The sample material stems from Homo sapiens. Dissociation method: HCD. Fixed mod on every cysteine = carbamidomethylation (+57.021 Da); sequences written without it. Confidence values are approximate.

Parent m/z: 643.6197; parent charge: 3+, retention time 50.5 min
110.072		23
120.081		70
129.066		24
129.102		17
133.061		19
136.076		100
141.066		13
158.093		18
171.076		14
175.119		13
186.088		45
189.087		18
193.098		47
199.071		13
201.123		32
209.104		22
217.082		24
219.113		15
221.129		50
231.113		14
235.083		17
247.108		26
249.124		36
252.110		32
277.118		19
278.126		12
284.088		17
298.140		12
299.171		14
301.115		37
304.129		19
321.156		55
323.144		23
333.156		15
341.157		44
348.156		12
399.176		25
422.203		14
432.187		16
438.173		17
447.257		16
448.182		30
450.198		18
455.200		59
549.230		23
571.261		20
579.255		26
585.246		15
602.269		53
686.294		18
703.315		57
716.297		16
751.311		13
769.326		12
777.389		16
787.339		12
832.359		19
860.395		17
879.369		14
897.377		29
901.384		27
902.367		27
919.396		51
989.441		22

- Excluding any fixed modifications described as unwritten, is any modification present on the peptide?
  Negative.

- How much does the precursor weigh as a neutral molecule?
  Applying (m/z − 1.00728) × 3 yields 1927.837 Da.

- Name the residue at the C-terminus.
  That is asparagine (N).

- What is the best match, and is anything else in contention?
  - GAGYTFGQDISETFNHAN - 0.98

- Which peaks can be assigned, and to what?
  y1 +N 133.061; y3 +HA 341.157; y4 +N 455.200; y5 +F 602.269; y6 +T 703.315; y7 +E 832.359; y8 +S 919.396; b2 +GA 129.066; b3 +G 186.088; b5 +YT 450.198; b9 897.377; y3-H2O 323.144; y4-NH3 438.173; y5-NH3 585.246; y6-NH3 686.294; y8-H2O 901.384; y8-NH3 902.367; b5-H2O 432.187; b6-H2O 579.255; b9-H2O 879.369; a3 158.093; a5 422.203; int SE-CO 189.087; int SE-H2O 199.071; int IS 201.123; int HA 209.104; int SE 217.082; int TF-CO 221.129; int TF-H2O 231.113; int TF 249.124; int NH 252.110; int GQD 301.115; int FGQ 333.156; int FNH 399.176; int FGQD 448.182; H immonium 110.072; F immonium 120.081; Y immonium 136.076

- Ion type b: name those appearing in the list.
  b2, b3, b5 and b9.

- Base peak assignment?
  The signal at m/z 136.076 is annotated Y immonium: the immonium ion of tyrosine.

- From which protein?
  Serine/threonine-protein phosphatase 2A catalytic subunit alpha isoform (PPP2CA, P67775), residues 215 to 232 (shared; other genes: 1).

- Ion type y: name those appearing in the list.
  y1, y3, y4, y5, y6, y7 and y8.